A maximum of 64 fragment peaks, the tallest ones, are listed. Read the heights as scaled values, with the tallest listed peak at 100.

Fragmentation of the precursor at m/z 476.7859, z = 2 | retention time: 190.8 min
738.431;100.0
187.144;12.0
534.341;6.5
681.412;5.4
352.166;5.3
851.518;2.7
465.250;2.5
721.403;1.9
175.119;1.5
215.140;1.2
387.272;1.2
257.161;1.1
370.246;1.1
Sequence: TIGFFLVR
How sure: almost certain
Also possible: none found
Molecular formula: C47H73N11O10
Precursor error: +3.2 ppm
Explained intensity: 100%
Bond coverage: 6 of 7
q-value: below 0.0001
Protein: Dynamin-like protein, putative (BN1205_058930, B9Q341)
Measured neutral mass: 951.557 Da
Residues the ladder does not order: L6-V7
Peak annotations:
ion	m/z
y1	175.119
y3	387.272
y4	534.341
y5	681.412
y6	738.431
y7	851.518
b2	215.140
y2-NH3	257.161
y3-NH3	370.246
y6-NH3	721.403
a2	187.144
internal GFF	352.166
internal IGFF	465.250

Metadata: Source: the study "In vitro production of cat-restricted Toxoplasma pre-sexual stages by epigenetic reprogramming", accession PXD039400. Species in the dataset: Homo sapiens and Toxoplasma gondii RH. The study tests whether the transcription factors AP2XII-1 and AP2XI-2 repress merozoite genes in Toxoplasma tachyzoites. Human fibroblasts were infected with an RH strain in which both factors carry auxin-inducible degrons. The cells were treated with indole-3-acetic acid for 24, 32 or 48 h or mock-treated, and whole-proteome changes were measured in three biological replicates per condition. Sample conditions: strain: RH AP2XII-1 mAID / AP2XI-2 mAID; material: infected human foreskin fibroblast cells; genotype: AP2XII-1 and AP2XI-2 conditional double knockdown (auxin-inducible degron); treatment: indole-3-acetic acid (AP2 depletion); time: 48 h; medium: DMEM with 10% fetal bovine serum. The protease here was trypsin. Analysis was carried out on Q Exactive HF.